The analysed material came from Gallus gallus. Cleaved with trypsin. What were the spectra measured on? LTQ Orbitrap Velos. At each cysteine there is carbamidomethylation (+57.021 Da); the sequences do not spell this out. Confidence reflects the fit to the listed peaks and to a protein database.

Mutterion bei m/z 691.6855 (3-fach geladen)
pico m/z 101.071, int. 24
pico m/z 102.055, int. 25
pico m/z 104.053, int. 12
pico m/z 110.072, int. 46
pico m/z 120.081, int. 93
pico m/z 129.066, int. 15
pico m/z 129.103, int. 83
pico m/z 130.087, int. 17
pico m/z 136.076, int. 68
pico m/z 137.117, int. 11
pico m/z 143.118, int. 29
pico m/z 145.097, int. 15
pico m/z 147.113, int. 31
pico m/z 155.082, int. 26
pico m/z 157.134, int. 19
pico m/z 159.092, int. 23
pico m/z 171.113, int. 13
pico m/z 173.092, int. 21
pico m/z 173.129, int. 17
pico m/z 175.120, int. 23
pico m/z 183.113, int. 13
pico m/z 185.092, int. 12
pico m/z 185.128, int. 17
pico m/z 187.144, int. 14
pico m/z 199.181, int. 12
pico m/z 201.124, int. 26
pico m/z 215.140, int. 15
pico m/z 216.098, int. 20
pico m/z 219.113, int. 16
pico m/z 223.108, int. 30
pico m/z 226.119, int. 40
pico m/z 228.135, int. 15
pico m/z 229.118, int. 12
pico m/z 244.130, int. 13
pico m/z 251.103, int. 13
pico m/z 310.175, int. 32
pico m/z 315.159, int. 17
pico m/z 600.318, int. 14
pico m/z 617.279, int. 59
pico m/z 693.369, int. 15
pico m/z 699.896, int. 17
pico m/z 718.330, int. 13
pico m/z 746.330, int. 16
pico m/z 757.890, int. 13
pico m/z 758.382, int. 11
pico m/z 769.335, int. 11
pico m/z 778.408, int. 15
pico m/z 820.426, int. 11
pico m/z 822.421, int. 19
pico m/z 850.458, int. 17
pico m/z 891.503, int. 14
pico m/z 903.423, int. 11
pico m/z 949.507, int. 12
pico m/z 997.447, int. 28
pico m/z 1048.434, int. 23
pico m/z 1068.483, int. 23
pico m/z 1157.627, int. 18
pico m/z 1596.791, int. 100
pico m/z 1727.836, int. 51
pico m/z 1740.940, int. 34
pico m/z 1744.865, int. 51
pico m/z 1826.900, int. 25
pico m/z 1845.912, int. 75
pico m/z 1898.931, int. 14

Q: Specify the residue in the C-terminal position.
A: The residue is arginine (R).

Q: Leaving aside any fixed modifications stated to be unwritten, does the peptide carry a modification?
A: Yes. Modification entry: a heavy SILAC label on R19.

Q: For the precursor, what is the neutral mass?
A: 2072.035 Da [(m/z − 1.00728) × 3].

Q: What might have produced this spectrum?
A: AGVTTEEIDHAVHLACIAR[+10.0083] (0.99)

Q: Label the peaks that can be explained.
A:
ion	m/z
a2	101.071
imm E	102.055
imm H	110.072
b2	129.066
y1	185.128
b3	228.135
y5	600.318
y12 2+	693.369
y13 2+	757.890
y14 2+	822.421
y7	850.458
y10	1157.627
y15-NH3	1727.836
y15	1744.865
y16	1845.912

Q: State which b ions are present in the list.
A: b2 and b3.

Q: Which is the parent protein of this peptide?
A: Methionine aminopeptidase 1 (METAP1, Q5ZIM5), residues 159 to 177.

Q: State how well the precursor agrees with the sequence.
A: Theoretical m/z 691.6856; mass error -0.1 ppm.

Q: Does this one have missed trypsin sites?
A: None.